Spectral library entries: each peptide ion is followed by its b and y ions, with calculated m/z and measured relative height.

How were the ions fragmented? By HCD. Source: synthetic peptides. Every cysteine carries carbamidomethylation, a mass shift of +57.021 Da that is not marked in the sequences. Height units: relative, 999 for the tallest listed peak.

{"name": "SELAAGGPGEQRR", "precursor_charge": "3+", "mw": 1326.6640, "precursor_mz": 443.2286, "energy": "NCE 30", "mz_values": [175.119,217.082,230.143,330.166,371.701,400.212,401.203,428.723,459.279,464.241,499.760,556.302,588.321,620.823], "intensity_values": [60,410,20,80,40,50,20,290,40,619,999,979,20,30], "ann": ["y1","b2","y3 2+","b3","y6 2+","y7 2+","b4","y8 2+","y3","y9 2+","y10 2+","y11 2+","y4","y12 2+"]}

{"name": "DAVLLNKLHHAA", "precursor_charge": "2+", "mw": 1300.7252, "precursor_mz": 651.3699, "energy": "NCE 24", "mz_values": [286.140,298.151,399.224,435.210,508.804,558.338,571.327,593.856,606.846,790.432,903.516,1004.589,1016.600], "intensity_values": [500,333,333,166,333,333,500,166,999,333,333,333,333], "ann": ["b3","y3","b4","y4","y9 2+","y10 2+","b10 2+","y11 2+","b11 2+","y7","y8","b9","y9"]}

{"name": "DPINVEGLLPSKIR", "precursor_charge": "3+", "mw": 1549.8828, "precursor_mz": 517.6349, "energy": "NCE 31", "mz_values": [175.119,213.087,288.203,300.695,326.171,357.237,416.298,440.214,442.290,503.330,506.811,539.282,556.345,600.383,613.367,668.325,669.909,713.467,725.346,826.551,838.430,883.572,1012.615,1111.683], "intensity_values": [30,130,20,320,50,50,30,50,70,120,110,50,80,999,180,20,70,140,120,30,120,120,140,10], "ann": ["y1","b2","y2","y5 2+","b3","y6 2+","y3","b4","y8 2+","y4","y9 2+","b5","y10 2+","y5","y11 2+","b6","y12 2+","y6","b7","y7","b8","y8","y9","y10"]}

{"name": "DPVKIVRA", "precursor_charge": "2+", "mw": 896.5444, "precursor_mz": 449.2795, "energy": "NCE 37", "mz_values": [213.087,246.156,293.705,312.155,343.240,345.224,391.766,404.756,458.309,586.404,685.472,782.525], "intensity_values": [220,40,40,50,20,130,190,20,460,999,460,20], "ann": ["b2","y2","y5 2+","b3","y6 2+","y3","y7 2+","b7 2+","y4","y5","y6","y7"]}

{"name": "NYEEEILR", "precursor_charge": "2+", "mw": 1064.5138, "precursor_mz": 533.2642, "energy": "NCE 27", "mz_values": [175.119,278.114,288.203,401.287,407.156,476.243,530.330,536.199,659.372,788.415,951.478], "intensity_values": [70,230,100,100,120,80,180,10,519,999,60], "ann": ["y1","b2","y2","y3","b3","y7 2+","y4","b4","y5","y6","y7"]}

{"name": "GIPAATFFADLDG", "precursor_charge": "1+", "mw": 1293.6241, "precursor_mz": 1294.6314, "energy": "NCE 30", "mz_values": [268.166,339.203,410.240,511.287,637.283,658.356,805.424,876.461,991.488,1124.526], "intensity_values": [294,323,500,764,176,676,441,206,411,999], "ann": ["b3","b4","b5","b6","y6","b7","b8","b9","b10","y11"]}

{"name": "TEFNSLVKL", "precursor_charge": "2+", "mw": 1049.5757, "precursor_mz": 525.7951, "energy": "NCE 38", "mz_values": [132.102,231.098,260.197,359.265,378.166,472.349,492.209,559.381,579.241,673.424,820.493,949.535], "intensity_values": [160,969,999,260,40,70,30,140,30,210,370,40], "ann": ["y1","b2","y2","y3","b3","y4","b4","y5","b5","y6","y7","y8"]}

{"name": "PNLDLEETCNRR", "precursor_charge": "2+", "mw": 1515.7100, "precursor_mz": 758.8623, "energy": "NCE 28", "mz_values": [175.119,212.103,325.187,418.196,440.214,539.259,553.298,596.772,605.294,653.314,682.341,706.341,710.336,811.383,835.384,1077.511,1192.537,1342.606], "intensity_values": [140,140,80,20,170,999,50,70,30,100,110,110,100,60,80,60,40,110], "ann": ["y1","b2","b3","y6 2+","b4","y8 2+","b5","y9 2+","y4","y10 2+","b6","y5","y11 2+","b7","y6","y8","y9","b11"]}

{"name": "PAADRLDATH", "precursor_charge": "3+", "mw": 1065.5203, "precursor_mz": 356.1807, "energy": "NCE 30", "mz_values": [129.066,156.077,169.097,240.134,257.124,328.162,356.690,370.190,405.709,414.204,443.188,449.723,485.241,556.273,739.373,810.410], "intensity_values": [10,999,330,10,90,70,60,50,20,60,30,170,420,20,30,30], "ann": ["y2 2+","y1","b2","b3","y2","y3","y6 2+","b7 2+","b8 2+","y7 2+","y4","y8 2+","y9 2+","y5","b7","b8"]}

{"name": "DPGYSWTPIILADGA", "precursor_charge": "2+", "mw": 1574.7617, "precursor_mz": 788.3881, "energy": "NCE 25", "mz_values": [147.076,213.087,262.103,270.108,333.140,433.172,446.225,520.204,559.309,706.283,769.445,807.331,870.493,1017.468,1130.552,1243.636,1314.673,1429.700], "intensity_values": [190,40,250,30,260,80,350,100,140,170,180,509,60,559,999,310,170,40], "ann": ["y2","b2","y3","b3","y4","b4","y5","b5","y6","b6","y8","b7","y9","b9","b10","b11","b12","b13"]}

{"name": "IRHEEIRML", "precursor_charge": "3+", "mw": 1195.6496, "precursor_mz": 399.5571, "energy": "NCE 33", "mz_values": [132.102,204.129,263.142,268.651,270.192,333.172,407.251,419.243,464.239,467.764,532.328,536.294,542.290,661.370,665.337,790.413], "intensity_values": [999,340,110,290,719,300,699,649,80,230,829,220,559,659,230,430], "ann": ["y1","b3 2+","y2","b4 2+","b2","b5 2+","b3","y3","y7 2+","b7 2+","y4","b4","y8 2+","y5","b5","y6"]}